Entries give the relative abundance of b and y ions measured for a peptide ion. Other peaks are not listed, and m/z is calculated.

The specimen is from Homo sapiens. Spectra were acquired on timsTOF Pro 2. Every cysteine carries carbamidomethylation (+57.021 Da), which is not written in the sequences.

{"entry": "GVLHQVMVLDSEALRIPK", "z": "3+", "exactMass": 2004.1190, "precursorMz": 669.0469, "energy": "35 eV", "mass_to_charge": [244.166, 357.250, 383.207, 407.240, 457.277, 513.351, 514.790, 535.299, 546.797, 571.332, 620.867, 626.435, 634.367, 686.387, 690.353, 697.472, 735.921, 746.895, 765.408, 799.950, 824.946, 826.515, 864.476, 868.480, 881.488, 913.547, 925.022, 1028.573, 1092.587, 1141.658, 1240.726, 1371.766, 1379.699, 1470.835], "int": [245, 479, 345, 298, 251, 497, 526, 362, 999, 660, 368, 415, 374, 584, 356, 403, 409, 456, 777, 935, 386, 368, 362, 608, 970, 356, 327, 304, 193, 421, 158, 280, 58, 152], "ann": ["y2+", "y3+", "b7++", "b4+", "y8++", "y4+", "y9++", "b5+", "b10++", "y10++", "y11++", "y5+", "b6+", "y12++", "b13++", "y6+", "y13++", "b14++", "b7+", "y14++", "b15++", "y7+", "b8+", "y15++", "b16++", "y8+", "y16++", "y9+", "b10+", "y10+", "y11+", "y12+", "b13+", "y13+"]}

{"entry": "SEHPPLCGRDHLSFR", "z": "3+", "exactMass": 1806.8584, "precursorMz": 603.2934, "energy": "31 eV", "mass_to_charge": [217.082, 354.141, 574.275, 659.362, 679.343, 700.330, 727.870, 796.399, 987.512, 1260.627], "int": [200, 613, 27, 249, 395, 291, 999, 343, 398, 27], "ann": ["b2+", "b3+", "y9++", "y5+", "y11++", "b12++", "y12++", "y13++", "y8+", "y10+"]}

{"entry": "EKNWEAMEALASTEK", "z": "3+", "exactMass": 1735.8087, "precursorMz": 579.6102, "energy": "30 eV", "mass_to_charge": [324.682, 377.203, 445.197, 464.235, 535.272, 558.267, 590.282, 648.356, 687.310, 719.393, 740.343, 758.347, 848.436, 889.387, 979.477, 1018.430, 1050.514, 1089.467], "int": [999, 980, 373, 523, 635, 906, 775, 411, 448, 980, 980, 756, 541, 486, 598, 850, 719, 738], "ann": ["y6++", "y3+", "b7++", "y4+", "y5+", "b4+", "y11++", "y6+", "b5+", "y7+", "y13++", "b6+", "y8+", "b7+", "y9+", "b8+", "y10+", "b9+"]}

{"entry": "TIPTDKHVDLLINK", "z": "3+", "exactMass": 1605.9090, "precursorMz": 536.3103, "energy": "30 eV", "mass_to_charge": [215.139, 261.156, 374.240, 487.324, 540.332, 597.846, 600.408, 648.370, 696.896, 715.435, 793.420, 814.503, 951.562, 1079.657, 1194.684], "int": [552, 506, 565, 730, 434, 907, 237, 539, 999, 605, 532, 79, 283, 72, 59], "ann": ["b2+", "y2+", "y3+", "y4+", "y9++", "y10++", "y5+", "y11++", "y12++", "y6+", "b7+", "y7+", "y8+", "y9+", "y10+"]}

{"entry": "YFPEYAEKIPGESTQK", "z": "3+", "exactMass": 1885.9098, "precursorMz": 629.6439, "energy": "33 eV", "mass_to_charge": [311.139, 373.688, 376.219, 408.192, 430.230, 463.251, 558.798, 592.294, 594.317, 649.315, 675.849, 740.370, 746.368, 771.335, 788.896, 859.452, 862.430, 900.377, 987.547, 1116.589, 1187.627, 1350.690], "int": [317, 421, 345, 498, 441, 305, 293, 120, 281, 205, 365, 586, 819, 229, 999, 281, 205, 237, 265, 140, 189, 209], "ann": ["b2+", "y7++", "y3+", "b3+", "y8++", "y4+", "y10++", "y5+", "y11++", "y6+", "y12++", "y13++", "y7+", "b6+", "y14++", "y8+", "y15++", "b7+", "y9+", "y10+", "y11+", "y12+"]}

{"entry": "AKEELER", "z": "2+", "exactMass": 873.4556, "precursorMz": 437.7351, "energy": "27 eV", "mass_to_charge": [329.182, 417.246, 546.288, 675.331, 700.351, 803.426], "int": [999, 753, 565, 459, 344, 147], "ann": ["b3+", "y3+", "y4+", "y5+", "b6+", "y6+"]}

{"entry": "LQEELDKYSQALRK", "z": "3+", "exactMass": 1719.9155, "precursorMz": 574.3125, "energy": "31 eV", "mass_to_charge": [242.150, 371.193, 416.298, 433.248, 487.335, 500.235, 554.809, 611.351, 613.319, 615.394, 675.872, 702.426, 740.394, 787.912, 804.423, 856.441, 865.489, 993.584, 1108.611, 1221.695, 1350.738], "int": [630, 363, 420, 454, 318, 874, 329, 596, 358, 352, 573, 414, 999, 346, 488, 307, 613, 449, 267, 114, 449], "ann": ["b2+", "b3+", "y3+", "y7++", "y4+", "b4+", "y9++", "y10++", "b5+", "y5+", "y11++", "y6+", "y12++", "b13++", "y13++", "b7+", "y7+", "y8+", "y9+", "y10+", "y11+"]}

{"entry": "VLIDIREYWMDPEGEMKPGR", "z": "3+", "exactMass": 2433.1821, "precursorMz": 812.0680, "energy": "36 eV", "mass_to_charge": [329.193, 387.700, 457.288, 500.748, 554.355, 558.261, 588.329, 660.344, 716.821, 717.371, 717.858, 774.393, 839.499, 903.435, 923.938, 1000.488, 1002.562, 1054.980, 1111.522, 1115.515, 1188.641, 1319.682, 1434.709, 1660.804], "int": [685, 627, 144, 999, 176, 509, 450, 731, 470, 294, 503, 281, 235, 385, 594, 366, 268, 568, 424, 137, 313, 405, 366, 359], "ann": ["y3+", "y7++", "y4+", "y9++", "b5+", "y10++", "y5+", "b10++", "y12++", "y6+", "b11++", "y7+", "b7+", "y8+", "b15++", "y9+", "b8+", "y17++", "y18++", "y10+", "b9+", "b10+", "b11+", "b13+"]}

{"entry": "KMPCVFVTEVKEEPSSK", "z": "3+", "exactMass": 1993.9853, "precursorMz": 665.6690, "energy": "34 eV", "mass_to_charge": [321.177, 418.230, 452.243, 517.226, 739.891, 763.363, 789.389, 804.410, 862.431, 868.432, 903.478, 933.952, 1032.521, 1092.522, 1133.568, 1191.590, 1232.637, 1379.705], "int": [916, 518, 166, 555, 999, 204, 703, 805, 703, 740, 481, 786, 592, 647, 481, 194, 194, 537], "ann": ["y3+", "y4+", "y8++", "b4+", "y13++", "b6+", "b13++", "y7+", "b7+", "y15++", "y8+", "y16++", "y9+", "b9+", "y10+", "b10+", "y11+", "y12+"]}

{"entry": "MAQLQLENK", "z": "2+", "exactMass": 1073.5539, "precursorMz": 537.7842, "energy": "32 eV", "mass_to_charge": [331.143, 390.198, 444.228, 503.282, 631.341, 744.425, 872.484, 943.521], "int": [966, 680, 812, 593, 823, 999, 604, 560], "ann": ["b3+", "y3+", "b4+", "y4+", "y5+", "y6+", "y7+", "y8+"]}

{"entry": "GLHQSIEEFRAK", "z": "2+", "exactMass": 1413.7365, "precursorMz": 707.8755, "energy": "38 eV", "mass_to_charge": [308.172, 374.251, 436.230, 521.319, 523.262, 650.362, 765.389, 779.405, 892.489, 894.432, 979.521, 1041.500, 1107.579, 1244.638], "int": [547, 107, 939, 701, 583, 892, 714, 452, 678, 547, 999, 642, 630, 535], "ann": ["b3+", "y3+", "b4+", "y4+", "b5+", "y5+", "b7+", "y6+", "y7+", "b8+", "y8+", "b9+", "y9+", "y10+"]}

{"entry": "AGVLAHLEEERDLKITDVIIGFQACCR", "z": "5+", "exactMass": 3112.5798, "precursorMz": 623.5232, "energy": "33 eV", "mass_to_charge": [228.134, 335.150, 412.255, 495.180, 549.314, 566.217, 694.276, 717.373, 791.441, 837.962, 888.486, 898.366, 920.484, 946.000, 995.534, 1011.450, 1052.076, 1137.129, 1320.654], "int": [251, 367, 414, 418, 251, 669, 265, 335, 181, 325, 302, 325, 404, 999, 330, 135, 451, 325, 339], "ann": ["b3+", "y2+", "b5+", "y3+", "b6+", "y4+", "y5+", "b13++", "b8+", "b15++", "b16++", "y7+", "b9+", "b17++", "b18++", "y8+", "b19++", "b21++", "b12+"]}

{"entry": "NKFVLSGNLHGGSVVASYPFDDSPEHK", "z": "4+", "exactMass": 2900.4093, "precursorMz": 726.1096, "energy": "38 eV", "mass_to_charge": [284.172, 356.667, 390.214, 487.714, 489.282, 510.267, 536.241, 597.299, 602.366, 617.772, 656.344, 689.398, 705.878, 712.326, 755.412, 790.931, 827.353, 834.447, 915.979, 974.421, 1071.474, 1110.605, 1224.648, 1234.537, 1321.570, 1392.607], "int": [231, 372, 512, 548, 457, 530, 853, 250, 469, 566, 761, 853, 621, 426, 920, 487, 579, 445, 743, 207, 999, 463, 250, 250, 457, 152], "ann": ["y2+", "y6++", "b3+", "y8++", "b4+", "y4+", "y9++", "y5+", "b5+", "y10++", "b13++", "b6+", "b14++", "y6+", "b15++", "b16++", "y7+", "b17++", "b18++", "y8+", "y9+", "b10+", "b12+", "y10+", "y11+", "y12+"]}